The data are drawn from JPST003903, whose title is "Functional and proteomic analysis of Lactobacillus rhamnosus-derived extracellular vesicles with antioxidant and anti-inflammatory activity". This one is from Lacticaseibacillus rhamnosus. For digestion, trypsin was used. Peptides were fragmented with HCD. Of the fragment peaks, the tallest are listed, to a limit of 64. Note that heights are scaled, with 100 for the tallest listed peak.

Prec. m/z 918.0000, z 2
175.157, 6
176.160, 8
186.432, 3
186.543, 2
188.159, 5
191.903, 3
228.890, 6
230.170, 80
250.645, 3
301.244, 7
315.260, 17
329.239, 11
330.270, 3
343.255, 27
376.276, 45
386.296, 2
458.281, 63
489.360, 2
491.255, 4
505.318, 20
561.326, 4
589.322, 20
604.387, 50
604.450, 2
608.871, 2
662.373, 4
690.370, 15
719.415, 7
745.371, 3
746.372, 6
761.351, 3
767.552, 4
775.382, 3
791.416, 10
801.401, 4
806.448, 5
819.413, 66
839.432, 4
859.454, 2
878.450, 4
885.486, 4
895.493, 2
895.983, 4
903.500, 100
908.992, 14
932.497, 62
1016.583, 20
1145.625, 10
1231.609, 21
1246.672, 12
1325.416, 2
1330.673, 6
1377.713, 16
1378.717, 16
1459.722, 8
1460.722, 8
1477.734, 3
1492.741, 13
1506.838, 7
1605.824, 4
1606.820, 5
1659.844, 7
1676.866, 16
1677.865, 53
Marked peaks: 230.170 is cleaved tag | 315.260 is a1 | 343.255 is b1 | 376.276 is y1 | 458.281 is b2 | 505.318 is y2 | 561.326 is a3 | 589.322 is b3 | 604.387 is y3 | 662.373 is a4 | 690.370 is b4 | 719.415 is y4 | 791.416 is a5 | 801.401 is b5-H2O | 806.448 is y5 | 819.413 is b5 | 885.486 is y6-H2O | 903.500 is y6 | 908.992 is prec-H2O^2+ | 932.497 is b6 | 1016.583 is y7 | 1145.625 is y8 | 1231.609 is b9 | 1246.672 is y9 | 1330.673 is b10 | 1377.713 is y10 | 1378.717 is y10 iso1 | 1459.722 is b11 | 1460.722 is b11 iso1 | 1492.741 is y11
Likeliest peptide: [+229.1629]-IDMTELPSDVEK[+229.1629]
How sure: confident
Also possible: -
Formula: C74[13C]8H137N15[15N]2O27S; Calculated monoisotopic mass: 1833.9800 Da; Mass error: +3.0 ppm; Intensity explained: 79%; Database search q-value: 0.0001; Observed mass: 1833.985 Da